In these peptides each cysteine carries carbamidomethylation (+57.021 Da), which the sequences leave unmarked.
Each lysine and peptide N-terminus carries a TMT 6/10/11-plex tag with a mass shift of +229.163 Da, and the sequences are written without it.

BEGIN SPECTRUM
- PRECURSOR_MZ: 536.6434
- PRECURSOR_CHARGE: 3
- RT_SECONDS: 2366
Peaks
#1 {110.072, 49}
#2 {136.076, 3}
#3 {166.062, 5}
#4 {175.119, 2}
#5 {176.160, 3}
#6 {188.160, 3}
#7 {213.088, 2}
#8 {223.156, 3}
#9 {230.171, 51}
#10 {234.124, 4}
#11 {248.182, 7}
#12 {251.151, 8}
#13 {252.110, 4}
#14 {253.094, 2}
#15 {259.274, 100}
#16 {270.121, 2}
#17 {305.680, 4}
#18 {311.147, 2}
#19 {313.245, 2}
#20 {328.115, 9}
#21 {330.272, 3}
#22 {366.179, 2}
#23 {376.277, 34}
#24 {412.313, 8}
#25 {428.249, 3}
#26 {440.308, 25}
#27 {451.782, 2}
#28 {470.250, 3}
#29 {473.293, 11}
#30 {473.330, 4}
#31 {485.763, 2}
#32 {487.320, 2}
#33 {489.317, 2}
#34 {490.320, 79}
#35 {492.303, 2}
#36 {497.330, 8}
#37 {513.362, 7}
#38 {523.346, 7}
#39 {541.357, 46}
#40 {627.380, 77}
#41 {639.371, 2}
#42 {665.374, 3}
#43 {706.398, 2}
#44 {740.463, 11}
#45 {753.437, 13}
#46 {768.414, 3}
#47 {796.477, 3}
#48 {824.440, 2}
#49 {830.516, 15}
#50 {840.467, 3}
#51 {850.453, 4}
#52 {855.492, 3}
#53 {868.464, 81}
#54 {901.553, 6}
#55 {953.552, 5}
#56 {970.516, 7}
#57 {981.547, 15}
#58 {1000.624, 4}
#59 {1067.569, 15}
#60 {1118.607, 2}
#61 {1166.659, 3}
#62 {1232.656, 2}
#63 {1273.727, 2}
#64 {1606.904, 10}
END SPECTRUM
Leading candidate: PLTPN[Deamidated]DIHNK - 99%
Modified residues: deamidation on N5
Mass error: -0.1 ppm
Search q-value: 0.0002
Protein match: Septum site-determining protein DivIVA (divIVA, P71021)
Location: 2-11
Neutral mass: 1606.908 Da
Order not shown by the fragments: P1-L2
Interpreted peaks:
ion	m/z
imm(H)	110.072
int PN[Deamidated]	213.088
int IH-CO	223.156
cleaved tag	230.171
int IH	251.151
int HN	252.110
y3-NH3^2	305.680
int PN[Deamidated]D	328.115
int DIH	366.179
y1	376.277
a2	412.313
y5^2	428.249
b2	440.308
y2-NH3	473.293
y6^2	485.763
y2	490.320
a3	513.362
b3-H2O	523.346
b3	541.357
y3	627.380
y4	740.463
b5	753.437
a6	840.467
b6-H2O	850.453
y5	855.492
b6	868.464
a7	953.552
y6	970.516
b7	981.547
y7	1067.569
b8	1118.607
b9	1232.656

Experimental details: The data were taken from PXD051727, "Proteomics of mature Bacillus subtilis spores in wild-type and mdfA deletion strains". Organism of origin: Bacillus subtilis PY79. Recorded for this sample: strain: PY79; material: mature spores; extract: high pH reversed-phase peptide fraction; fraction: 3. Proteins were cut into peptides with trypsin. Note that the instrument was Orbitrap Fusion.